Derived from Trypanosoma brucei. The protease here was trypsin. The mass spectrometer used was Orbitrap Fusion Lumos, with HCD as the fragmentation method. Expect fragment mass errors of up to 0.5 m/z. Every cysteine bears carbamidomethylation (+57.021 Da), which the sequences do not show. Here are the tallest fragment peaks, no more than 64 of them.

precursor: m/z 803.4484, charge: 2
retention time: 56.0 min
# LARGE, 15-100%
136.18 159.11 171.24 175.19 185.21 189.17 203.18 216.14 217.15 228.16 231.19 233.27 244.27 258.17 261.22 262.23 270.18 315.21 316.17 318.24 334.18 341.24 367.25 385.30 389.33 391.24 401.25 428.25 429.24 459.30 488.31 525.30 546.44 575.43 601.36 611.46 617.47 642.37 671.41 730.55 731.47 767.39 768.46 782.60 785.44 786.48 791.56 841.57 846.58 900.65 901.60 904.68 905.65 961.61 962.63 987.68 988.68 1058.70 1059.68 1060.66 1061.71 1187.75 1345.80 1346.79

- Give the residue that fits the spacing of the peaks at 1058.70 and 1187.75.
  The separation is 129.05, consistent with glutamate (E) at residue mass 129.04.

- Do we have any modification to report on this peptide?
  No, none to report.

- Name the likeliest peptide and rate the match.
  FLGTEASGILASQALK
Reliability: 0.99

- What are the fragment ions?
  a2: 233.27
b2: 261.22
b3: 318.24
a4: 391.24
b4-H2O: 401.25
y4: 459.30
y5: 546.44
b6-H2O: 601.36
y6: 617.47
y7: 730.55
y7 13C: 731.47
y9: 900.65
y9 13C: 901.60
y10: 987.68
y10 13C: 988.68
y11: 1058.70
y11 13C: 1059.68
b11: 1060.66
b11 13C: 1061.71
y12: 1187.75
y14: 1345.80

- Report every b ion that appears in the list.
  b2, b3 and b11.

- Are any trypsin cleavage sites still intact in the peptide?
  No.

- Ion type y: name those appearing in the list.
  y4, y5, y6, y7, y9, y10, y11, y12 and y14.